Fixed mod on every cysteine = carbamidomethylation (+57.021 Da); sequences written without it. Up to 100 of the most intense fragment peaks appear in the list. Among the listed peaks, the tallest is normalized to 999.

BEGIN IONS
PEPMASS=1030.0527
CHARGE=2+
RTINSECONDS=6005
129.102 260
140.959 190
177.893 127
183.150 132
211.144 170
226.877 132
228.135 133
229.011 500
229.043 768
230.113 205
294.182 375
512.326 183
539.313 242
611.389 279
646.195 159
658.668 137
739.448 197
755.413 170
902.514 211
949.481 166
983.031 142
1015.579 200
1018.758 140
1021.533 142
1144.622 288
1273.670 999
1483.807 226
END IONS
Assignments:
1273.670  b11
1144.622  b10
611.389  b6
1483.807  b13
902.514  b8
230.113  y3-H2O
1015.579  b9
739.448  b7
512.326  b5
211.144  internal PL
1021.533  precursor-NH3 2+
228.135  internal VQ
183.150  internal PL-CO
Top candidate: KAQALVQYLEEPLTQVAAS
Confidence: fairly confident
Modified residues: none | Formula: C92H151N23O30 | Mass error: -4.3 ppm | Explained intensity: 49% | Bond coverage: 8 of 18 | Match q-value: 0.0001 | Protein match: Ragulator complex protein LAMTOR2 (LAMTOR2, Q9Y2Q5) | Protein positions: 107-125 | Organism: Homo sapiens | Measured neutral mass: 2058.091 Da | Order not fixed by the main ion series: K1-L5, P12-L13, T14-S19

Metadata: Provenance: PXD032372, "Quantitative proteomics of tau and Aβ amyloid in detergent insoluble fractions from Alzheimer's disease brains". The sample was sourced from Homo sapiens. The sample: material: frontal cortex; clinical group: Alzheimer's disease. Enzyme: Lys-N. Tandem mass spectra were obtained on Orbitrap Eclipse by means of HCD fragmentation.